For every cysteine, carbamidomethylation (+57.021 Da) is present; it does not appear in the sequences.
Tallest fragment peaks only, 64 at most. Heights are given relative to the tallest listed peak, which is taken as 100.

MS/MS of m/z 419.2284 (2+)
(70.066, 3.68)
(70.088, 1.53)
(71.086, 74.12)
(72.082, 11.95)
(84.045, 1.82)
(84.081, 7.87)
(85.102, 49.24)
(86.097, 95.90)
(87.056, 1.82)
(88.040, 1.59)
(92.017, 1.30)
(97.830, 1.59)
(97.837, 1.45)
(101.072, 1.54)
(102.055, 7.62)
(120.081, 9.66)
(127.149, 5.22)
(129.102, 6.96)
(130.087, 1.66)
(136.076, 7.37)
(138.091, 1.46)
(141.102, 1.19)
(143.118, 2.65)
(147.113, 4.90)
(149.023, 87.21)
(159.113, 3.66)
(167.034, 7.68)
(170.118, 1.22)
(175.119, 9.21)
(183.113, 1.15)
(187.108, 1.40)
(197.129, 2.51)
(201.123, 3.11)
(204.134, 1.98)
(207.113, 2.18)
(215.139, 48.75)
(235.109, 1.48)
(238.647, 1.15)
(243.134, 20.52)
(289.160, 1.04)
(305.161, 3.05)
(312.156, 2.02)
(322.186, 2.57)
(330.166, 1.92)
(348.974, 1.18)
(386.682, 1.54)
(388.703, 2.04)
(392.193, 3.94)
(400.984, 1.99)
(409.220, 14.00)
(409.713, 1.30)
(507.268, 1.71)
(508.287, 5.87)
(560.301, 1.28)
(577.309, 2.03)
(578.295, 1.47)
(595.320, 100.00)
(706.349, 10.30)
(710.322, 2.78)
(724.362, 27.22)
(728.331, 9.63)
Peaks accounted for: 175.119 -> y1, 322.186 -> y2, 409.220 -> y3, 508.287 -> y4, 595.320 -> y5, 724.362 -> y6, 243.134 -> b2, 330.166 -> b3, 305.161 -> y2-NH3, 392.193 -> y3-NH3, 577.309 -> y5-H2O, 578.295 -> y5-NH3, 289.160 -> y5-H2O++, 706.349 -> y6-H2O, 312.156 -> b3-H2O, 215.139 -> a2, 159.113 -> int. SV-CO, 187.108 -> int. SV, 207.113 -> int. SF-CO, 235.109 -> int. SF, 72.082 -> V immonium, 84.045 -> E-H2O immonium, 86.097 -> L/I immonium, 102.055 -> E immonium, 120.081 -> F immonium
Proposed sequence: LESVSFR
Reliability: high
Mods: none
Calculated monoisotopic mass: 836.4392 Da
Intensity explained: 56%
Bonds covered: 6 of 6
Precursor neutral mass: 836.442 Da

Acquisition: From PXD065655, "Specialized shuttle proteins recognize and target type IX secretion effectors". Sample species: Flavobacterium johnsoniae. Proteins were cut into peptides with trypsin. The data come from Q Exactive Plus. Fragments with a clear isotope pattern were recalculated as singly charged ions.